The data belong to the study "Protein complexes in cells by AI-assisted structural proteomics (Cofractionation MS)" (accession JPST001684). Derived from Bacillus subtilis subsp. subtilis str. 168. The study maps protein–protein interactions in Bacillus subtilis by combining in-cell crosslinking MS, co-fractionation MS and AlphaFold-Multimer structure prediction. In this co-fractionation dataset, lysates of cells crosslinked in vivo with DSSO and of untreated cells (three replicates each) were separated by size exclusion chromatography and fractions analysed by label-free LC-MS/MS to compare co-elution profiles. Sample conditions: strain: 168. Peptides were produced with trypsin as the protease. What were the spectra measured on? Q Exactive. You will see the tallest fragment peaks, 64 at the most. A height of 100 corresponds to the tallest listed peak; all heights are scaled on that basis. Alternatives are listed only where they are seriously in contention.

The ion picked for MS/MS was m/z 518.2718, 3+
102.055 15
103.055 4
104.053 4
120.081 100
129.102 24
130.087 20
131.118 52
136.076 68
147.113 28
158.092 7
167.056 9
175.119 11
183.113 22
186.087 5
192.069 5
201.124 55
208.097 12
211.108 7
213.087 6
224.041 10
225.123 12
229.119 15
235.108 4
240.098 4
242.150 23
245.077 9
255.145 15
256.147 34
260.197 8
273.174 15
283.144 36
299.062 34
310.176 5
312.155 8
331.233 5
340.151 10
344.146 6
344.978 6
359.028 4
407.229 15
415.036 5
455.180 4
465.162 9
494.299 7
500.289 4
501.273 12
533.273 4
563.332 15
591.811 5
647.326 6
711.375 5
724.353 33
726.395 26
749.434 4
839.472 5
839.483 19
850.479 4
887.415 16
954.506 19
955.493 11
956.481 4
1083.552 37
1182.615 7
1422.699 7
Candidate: LQEVEDLYRPYK
ID confidence: 99%
Chemical formula: C71H109N17O22
Precursor error: +0.2 ppm
Share of listed intensity explained: 35%
Bonds covered: 10 of 11
Protein: Uncharacterized protein YdcI (ydcI, O31489)
Species: Bacillus subtilis
Residues the ladder does not order: L1-Q2
Matched peaks: immonium Y 136.08 | y8+ 1083.55 | y1+ 147.11 | y5+ 726.40 | y1-H2O+ 129.10 | b2+ 242.15 | y1-NH3+ 130.09 | y7+ 954.51 | immonium E 102.06 | y4+ 563.33 | y3+ 407.23 | b2-NH3+ 225.12 | y11-NH3+ 1422.70 | y9+ 1182.62 | VED internal 344.15 | y10-H2O++ 647.33 | y9++ 591.81 | y6+ 839.47 | y2+ 310.18 | y8-H2O++ 533.27